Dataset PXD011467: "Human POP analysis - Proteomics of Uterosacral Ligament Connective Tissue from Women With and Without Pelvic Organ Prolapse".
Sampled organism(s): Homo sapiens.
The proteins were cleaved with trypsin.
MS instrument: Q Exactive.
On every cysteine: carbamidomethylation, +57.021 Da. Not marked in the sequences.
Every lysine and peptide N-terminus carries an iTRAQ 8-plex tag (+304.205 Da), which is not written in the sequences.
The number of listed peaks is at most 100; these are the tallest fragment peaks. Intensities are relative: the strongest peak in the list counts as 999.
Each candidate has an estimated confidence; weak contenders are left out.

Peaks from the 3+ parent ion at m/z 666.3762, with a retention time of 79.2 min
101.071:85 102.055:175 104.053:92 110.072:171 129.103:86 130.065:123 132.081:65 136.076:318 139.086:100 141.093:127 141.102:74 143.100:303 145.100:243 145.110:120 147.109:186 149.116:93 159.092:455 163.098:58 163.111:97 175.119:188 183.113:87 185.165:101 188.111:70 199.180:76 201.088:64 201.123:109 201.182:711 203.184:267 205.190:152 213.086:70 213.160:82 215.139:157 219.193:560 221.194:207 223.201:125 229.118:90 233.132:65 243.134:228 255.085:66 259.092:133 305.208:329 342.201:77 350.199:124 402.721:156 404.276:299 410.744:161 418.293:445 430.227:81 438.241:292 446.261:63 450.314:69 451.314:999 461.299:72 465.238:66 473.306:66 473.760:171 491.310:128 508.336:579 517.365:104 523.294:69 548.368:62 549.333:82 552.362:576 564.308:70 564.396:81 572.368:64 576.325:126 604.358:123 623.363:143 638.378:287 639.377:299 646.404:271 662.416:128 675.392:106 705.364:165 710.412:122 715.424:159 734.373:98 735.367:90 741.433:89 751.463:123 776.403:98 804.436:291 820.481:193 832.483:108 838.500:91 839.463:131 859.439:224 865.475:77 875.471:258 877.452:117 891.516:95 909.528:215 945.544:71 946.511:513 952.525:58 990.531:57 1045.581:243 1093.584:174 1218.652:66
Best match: IGEAEAAVIEAMGK - 99%
PTMs: only the fixed ones
Precursor error: -2.8 ppm
Share of listed intensity explained: 28%
Backbone bonds with an ion: 12 of 13
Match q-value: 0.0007
Protein match: Flotillin-2 (FLOT2, Q14254)
Protein positions: 322-335
Taxon: Homo sapiens
Peak assignments: 102.055: imm. E | 104.053: imm. M | 305.208: cleaved tag | 342.201: internal VIE | 418.293: b1 | 451.314: y1 | 491.310: y2-NH3 | 508.336: y2 | 604.358: b3 | 639.377: y3 | 675.392: b4 | 710.412: y4 | 804.436: b5 | 839.463: y5 | 875.471: b6 | 946.511: b7 | 1045.581: b8
Probable co-eluting peptide: VSFLSALEEYTK, 3+, precursor 665.71. Ions: 552.362: y2 | 638.378: b3 | 715.424: y3 | 751.463: b4 | 909.528: b6